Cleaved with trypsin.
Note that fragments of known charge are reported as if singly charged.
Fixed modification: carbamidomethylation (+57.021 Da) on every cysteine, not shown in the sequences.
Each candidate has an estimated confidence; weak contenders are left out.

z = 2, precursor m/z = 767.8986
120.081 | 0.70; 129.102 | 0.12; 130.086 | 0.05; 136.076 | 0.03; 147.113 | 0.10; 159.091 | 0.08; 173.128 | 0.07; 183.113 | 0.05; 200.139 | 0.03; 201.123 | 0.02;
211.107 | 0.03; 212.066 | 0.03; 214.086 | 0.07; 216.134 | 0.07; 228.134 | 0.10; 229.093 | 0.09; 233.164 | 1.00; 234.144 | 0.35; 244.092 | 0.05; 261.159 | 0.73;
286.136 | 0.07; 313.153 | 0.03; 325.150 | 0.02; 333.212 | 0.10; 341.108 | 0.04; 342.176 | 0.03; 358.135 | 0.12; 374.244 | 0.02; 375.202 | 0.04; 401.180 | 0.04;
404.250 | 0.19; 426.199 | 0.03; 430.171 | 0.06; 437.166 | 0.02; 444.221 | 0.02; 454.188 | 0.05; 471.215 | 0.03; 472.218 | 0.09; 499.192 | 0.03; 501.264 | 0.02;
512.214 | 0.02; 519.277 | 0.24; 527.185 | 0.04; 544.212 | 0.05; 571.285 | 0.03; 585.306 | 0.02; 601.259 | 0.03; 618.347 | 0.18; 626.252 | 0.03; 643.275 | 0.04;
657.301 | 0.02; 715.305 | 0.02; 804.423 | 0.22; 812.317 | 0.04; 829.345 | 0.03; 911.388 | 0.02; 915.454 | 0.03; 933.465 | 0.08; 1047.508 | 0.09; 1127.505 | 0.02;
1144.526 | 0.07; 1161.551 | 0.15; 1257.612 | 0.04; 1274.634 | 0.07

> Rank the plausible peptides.
LFINNEWVDAVSK
P(correct): 0.99

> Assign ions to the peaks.
y1: 147.113
y2: 234.144
y3: 333.212
y4: 404.250
y5: 519.277
y6: 618.347
y7: 804.423
y8: 933.465
y9: 1047.508
y10: 1161.551
y11: 1274.634
b2: 261.159
b3: 374.244
y1-H2O: 129.102
y1-NH3: 130.086
y2-H2O: 216.134
y5-H2O: 501.264
y8-H2O: 915.454
y10-NH3: 1144.526
y11-NH3: 1257.612
b5-NH3: 585.306
a2: 233.164
int(IN-CO): 200.139
int(IN): 228.134
int(NN): 229.093
int(NE): 244.092
int(INN): 342.176
int(NNE): 358.135
int(FIN): 375.202
int(WVD): 401.180
int(NEW): 430.171
int(INNE): 471.215
int(WVDA): 472.218
int(NNEW): 544.212
F immonium: 120.081
W immonium: 159.091

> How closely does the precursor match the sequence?
The theoretical m/z is 767.8986, which gives an error of -0.1 ppm.